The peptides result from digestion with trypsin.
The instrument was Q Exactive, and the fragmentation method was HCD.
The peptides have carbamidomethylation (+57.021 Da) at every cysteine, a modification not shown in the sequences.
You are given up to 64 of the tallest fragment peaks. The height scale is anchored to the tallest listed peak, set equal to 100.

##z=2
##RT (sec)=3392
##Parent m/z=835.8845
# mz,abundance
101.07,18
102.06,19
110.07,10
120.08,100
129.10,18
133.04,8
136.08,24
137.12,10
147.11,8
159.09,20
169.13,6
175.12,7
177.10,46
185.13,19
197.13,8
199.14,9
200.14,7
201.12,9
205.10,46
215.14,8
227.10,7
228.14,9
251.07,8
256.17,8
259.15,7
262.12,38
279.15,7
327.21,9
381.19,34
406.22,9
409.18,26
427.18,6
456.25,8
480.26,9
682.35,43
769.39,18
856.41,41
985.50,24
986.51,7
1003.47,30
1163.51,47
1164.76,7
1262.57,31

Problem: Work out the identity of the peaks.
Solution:
- y2, 256.17
- y3, 327.21
- y4, 456.25
- y6, 682.35
- y7, 769.39
- y8, 856.41
- y9, 1003.47
- y10, 1163.51
- y11, 1262.57
- b2, 205.10
- b3, 262.12
- b4, 409.18
- y1-H2O, 137.12
- a2, 177.10
- a4, 381.19
- int PE, 227.10
- int PEEA, 427.18
- imm(E), 102.06
- imm(F), 120.08
- imm(C(cam)), 133.04

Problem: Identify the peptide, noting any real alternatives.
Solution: GFGFVCFSSPEEATK[Label:13C(6)15N(2)]
Estimated probability: 0.99